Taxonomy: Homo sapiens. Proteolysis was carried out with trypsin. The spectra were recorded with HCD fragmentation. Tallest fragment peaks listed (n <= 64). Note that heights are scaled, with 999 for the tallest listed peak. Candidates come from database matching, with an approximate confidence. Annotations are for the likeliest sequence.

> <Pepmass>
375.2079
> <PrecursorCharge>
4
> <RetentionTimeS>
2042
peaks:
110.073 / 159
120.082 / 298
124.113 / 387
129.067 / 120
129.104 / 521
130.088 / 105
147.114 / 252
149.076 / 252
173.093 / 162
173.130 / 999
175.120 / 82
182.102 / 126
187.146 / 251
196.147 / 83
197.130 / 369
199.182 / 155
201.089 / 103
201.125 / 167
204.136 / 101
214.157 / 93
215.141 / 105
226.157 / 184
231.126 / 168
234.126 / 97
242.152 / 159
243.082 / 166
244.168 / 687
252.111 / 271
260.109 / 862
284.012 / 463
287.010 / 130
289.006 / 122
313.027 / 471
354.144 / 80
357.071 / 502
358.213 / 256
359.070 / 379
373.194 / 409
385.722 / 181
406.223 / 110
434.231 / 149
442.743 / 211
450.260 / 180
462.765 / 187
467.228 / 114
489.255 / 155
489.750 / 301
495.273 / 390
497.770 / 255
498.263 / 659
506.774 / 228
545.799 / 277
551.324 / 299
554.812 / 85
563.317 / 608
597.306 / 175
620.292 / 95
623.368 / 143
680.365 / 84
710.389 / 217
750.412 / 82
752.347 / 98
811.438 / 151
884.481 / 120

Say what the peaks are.
y1 = 147.11 | y2 = 244.17 | y3 = 358.21 | y4 = 495.27 | y5 = 623.37 | y6²⁺ = 385.72 | y7 = 884.48 | y7²⁺ = 442.74 | y8²⁺ = 506.77 | y9²⁺ = 563.32 | b2 = 260.11 | b3 = 373.19 | y1-H2O = 129.10 | y1-NH3 = 130.09 | y2-H2O = 226.16 | y7-NH3²⁺ = 434.23 | y8-NH3²⁺ = 498.26 | b2-NH3 = 243.08 | b5-NH3 = 597.31 | imm. H = 110.07 | imm. F = 120.08

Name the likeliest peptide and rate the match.
- MQILQNFKHNPK (99%)

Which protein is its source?
General transcription and DNA repair factor IIH helicase/translocase subunit XPB (ERCC3, P19447), residues 590 to 601.